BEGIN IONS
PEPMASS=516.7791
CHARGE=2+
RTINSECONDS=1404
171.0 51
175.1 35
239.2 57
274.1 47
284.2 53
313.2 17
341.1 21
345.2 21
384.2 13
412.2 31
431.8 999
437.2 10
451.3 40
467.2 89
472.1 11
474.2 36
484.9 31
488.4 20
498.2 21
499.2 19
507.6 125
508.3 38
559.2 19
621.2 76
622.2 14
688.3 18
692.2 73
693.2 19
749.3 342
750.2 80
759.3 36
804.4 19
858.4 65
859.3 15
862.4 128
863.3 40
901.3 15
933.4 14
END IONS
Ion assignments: b2 171.0; y1 175.1; y2 274.1; b3 284.2; b4 341.1; y3 345.2; b5 412.2; y8(2+) 431.8; y9(2+) 467.2; y4 474.2; precursor-18(2+) 507.6; b6 559.2; y5 621.2; y5 13C 622.2; b7 688.3; y6 692.2; y6 13C 693.2; y7 749.3; y7 13C 750.2; b8 759.3; b9 858.4; b9 13C 859.3; y8 862.4; y8 13C 863.3
Interpretation: VALGAM[+15.9949]EAVR, near certain
Modifications: oxidation on M6 | Chemical formula: C43H77N13O14S | Intensity explained: 88% | Bond coverage: 9 of 9 | Termini: one end was not made by the enzyme

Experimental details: Sample conditions: run type: standard; material: synthetic tryptic peptide pool. The peptide ions were fragmented by CID; the mass spectrometer was Orbitrap Fusion ETD. Fragment m/z values are accurate only to about 0.5. Origin: chemical peptide synthesis.